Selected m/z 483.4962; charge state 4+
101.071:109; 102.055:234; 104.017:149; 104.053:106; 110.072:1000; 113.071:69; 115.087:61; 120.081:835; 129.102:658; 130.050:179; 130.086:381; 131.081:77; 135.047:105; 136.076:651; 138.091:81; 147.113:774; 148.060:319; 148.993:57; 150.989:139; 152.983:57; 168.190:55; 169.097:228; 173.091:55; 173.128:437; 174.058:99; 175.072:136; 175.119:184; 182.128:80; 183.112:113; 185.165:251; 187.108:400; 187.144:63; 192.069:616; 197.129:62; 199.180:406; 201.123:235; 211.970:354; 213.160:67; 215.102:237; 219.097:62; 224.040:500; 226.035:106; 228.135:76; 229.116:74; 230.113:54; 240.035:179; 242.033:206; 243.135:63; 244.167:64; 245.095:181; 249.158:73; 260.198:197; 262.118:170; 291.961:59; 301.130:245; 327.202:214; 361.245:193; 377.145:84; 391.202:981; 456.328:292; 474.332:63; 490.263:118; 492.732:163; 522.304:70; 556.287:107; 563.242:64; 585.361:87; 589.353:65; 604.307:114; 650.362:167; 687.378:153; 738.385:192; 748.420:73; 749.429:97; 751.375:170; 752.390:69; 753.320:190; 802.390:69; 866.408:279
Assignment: HYAALHYQAEGTDLTIK - 0.99
Mods: none | Calculated mass: 1929.9585 Da | Explained intensity: 29% | Bond coverage: 8 of 16 | From protein: Aminopeptidase AmpS (ampS, P39762) | Protein positions: 206-222 | Organism: Bacillus subtilis | Observed mass: 1929.956 Da | Order taken from the database: H1-Y2, A3-L5, H6-Q8, A9-T12
Fragment ions: imm. H 110.072, y1 147.113, y1-H2O 129.102, imm. Y 136.076, y1-NH3 130.086, b2 301.130, imm. E 102.055, y2 260.198, y3 361.245, b8++ 492.732, imm. Q 101.071, b5 556.287, y5 589.353, y4 474.332

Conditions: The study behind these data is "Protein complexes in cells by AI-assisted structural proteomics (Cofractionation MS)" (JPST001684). Sample source (organism): Bacillus subtilis subsp. subtilis str. 168. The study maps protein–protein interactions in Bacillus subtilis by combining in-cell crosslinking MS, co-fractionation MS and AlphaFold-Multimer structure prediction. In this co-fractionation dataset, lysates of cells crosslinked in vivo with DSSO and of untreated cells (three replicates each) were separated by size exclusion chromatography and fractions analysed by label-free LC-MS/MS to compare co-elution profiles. Recorded for this sample: strain: 168. Proteins were cut into peptides with trypsin. Measurements were performed with Q Exactive as the instrument.